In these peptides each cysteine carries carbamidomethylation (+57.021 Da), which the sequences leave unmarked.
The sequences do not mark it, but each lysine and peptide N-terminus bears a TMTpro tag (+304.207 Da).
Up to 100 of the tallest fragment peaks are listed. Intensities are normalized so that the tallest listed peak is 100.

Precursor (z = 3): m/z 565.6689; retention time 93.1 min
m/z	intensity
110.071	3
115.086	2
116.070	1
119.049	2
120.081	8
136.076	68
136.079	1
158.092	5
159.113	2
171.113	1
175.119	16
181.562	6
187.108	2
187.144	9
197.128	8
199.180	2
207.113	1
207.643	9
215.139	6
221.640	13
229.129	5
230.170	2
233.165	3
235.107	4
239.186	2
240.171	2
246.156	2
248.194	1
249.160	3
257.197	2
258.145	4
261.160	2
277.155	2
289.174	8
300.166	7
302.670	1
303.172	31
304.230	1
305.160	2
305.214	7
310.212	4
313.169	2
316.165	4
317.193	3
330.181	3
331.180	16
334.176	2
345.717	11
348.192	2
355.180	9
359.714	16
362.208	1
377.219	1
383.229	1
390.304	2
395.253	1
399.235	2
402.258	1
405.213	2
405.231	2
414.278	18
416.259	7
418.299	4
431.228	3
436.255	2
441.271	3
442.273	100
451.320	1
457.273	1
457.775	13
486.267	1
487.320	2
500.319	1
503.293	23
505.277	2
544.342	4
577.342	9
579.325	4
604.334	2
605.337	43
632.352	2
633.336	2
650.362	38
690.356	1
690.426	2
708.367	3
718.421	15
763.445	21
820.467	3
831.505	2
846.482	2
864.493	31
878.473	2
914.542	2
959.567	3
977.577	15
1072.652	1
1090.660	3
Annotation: 175.119 y(1) +R, 246.156 y(2) +A, 317.193 y(3) +A, 416.259 y(4) +V, 503.293 y(5) +S, 650.362 y(6) +F, 763.445 y(7) +L, 864.493 y(8) +T, 977.577 y(9) +L, 1090.660 y(10) +L, 442.273 b(1) +H, 221.640 b(1)++, 605.337 b(2) +Y, 303.172 b(2)++, 718.421 b(3) +L, 359.714 b(3)++, 831.505 b(4) +L, 158.092 y(1)-NH3, 229.129 y(2)-NH3, 300.166 y(3)-NH3, 399.235 y(4)-NH3, 486.267 y(5)-NH3, 632.352 y(6)-H2O, 633.336 y(6)-NH3, 846.482 y(8)-H2O, 959.567 y(9)-H2O, 1072.652 y(10)-H2O, 914.542 b(5)-H2O, 457.775 b(5)-H2O++, 414.278 a(1), 577.342 a(2), 690.426 a(3), 159.113 int. SV-CO, 171.113 int. VA, 187.108 int. SV, 187.144 int. LT-CO, 197.128 int. LT-H2O, 207.113 int. FS-CO, 215.139 int. LT, 233.165 int. LF-CO, 235.107 int. FS, 249.160 int. YL-CO, 258.145 int. SVA, 261.160 int. LF, 277.155 int. YL, 316.165 int. FSV-H2O, 330.181 int. LFS-H2O, 334.176 int. FSV, 348.192 int. LFS, 362.208 int. TLF, 405.213 int. FSVA, 110.071 Imm-H, 120.081 Imm-F, 136.076 Imm-Y, 305.214 intact tag
Best hit: HYLLTLFSVAAR
Confidence: near certain
Modifications: only the fixed ones | Elemental formula: C74[13C]7H128N18[15N]2O19 | Share of listed intensity explained: 82% | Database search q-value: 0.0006 | Source protein: A disintegrin and metalloproteinase with thrombospondin motifs 1 (ADAMTS1, Q9UHI8) | Position in protein: 280-291 | Species: Homo sapiens | Observed mass: 1693.985 Da | Residues the ladder does not order: none

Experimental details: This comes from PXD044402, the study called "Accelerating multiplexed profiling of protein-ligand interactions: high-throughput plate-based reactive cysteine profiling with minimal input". organism=Homo sapiens. Peptides were produced with trypsin as the protease. The peptide ions were fragmented by HCD; the mass spectrometer was Orbitrap Eclipse.